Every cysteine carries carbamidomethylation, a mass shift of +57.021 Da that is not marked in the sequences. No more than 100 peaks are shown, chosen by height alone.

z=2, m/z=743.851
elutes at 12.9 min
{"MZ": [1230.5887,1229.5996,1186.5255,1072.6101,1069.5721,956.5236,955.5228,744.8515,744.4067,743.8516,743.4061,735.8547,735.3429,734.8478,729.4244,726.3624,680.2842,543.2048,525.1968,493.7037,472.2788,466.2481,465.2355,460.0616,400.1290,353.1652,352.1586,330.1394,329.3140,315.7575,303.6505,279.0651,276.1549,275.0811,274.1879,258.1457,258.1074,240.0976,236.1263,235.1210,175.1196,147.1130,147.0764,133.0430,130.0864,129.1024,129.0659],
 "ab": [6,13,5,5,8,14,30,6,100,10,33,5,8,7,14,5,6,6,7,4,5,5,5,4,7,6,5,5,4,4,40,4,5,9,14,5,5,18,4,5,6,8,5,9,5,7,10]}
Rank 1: EQCNPETRPVEK 99%
Chemical formula: C60H99N19O23S | Theoretical neutral mass: 1485.6882 Da | Protein match: Zinc finger HIT domain-containing protein 3 (ZNHIT3, Q15649) | Organism: Homo sapiens | Precursor neutral mass: 1485.687 Da | Stretches of unproven order: E1-Q2, P5-E6, T7-R8, P9-V10
Fragment ions: y8 = 955.5228 | b2-H2O = 240.0976 | y6 = 729.4244 | y8 isotope = 956.5236 | y10 = 1229.5996 | precursor 2+ = 743.8516 | immonium C(cam) = 133.0430 | CN internal = 275.0811 | precursor-NH3 2+ = 735.3429 | y1 = 147.1130 | y9 = 1069.5721 | b3-H2O = 400.1290 | precursor-H2O 2+ = 734.8478 | y1-H2O = 129.1024 | y2-H2O = 258.1457 | y1-NH3 = 130.0864 | y2 = 276.1549 | y4 = 472.2788 | b2 = 258.1074

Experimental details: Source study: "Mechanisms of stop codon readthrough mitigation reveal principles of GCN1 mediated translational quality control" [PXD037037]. The study covers Caenorhabditis elegans and Homo sapiens. Digestion was done with trypsin. MS2 spectra: HCD, acquired on Q Exactive HF.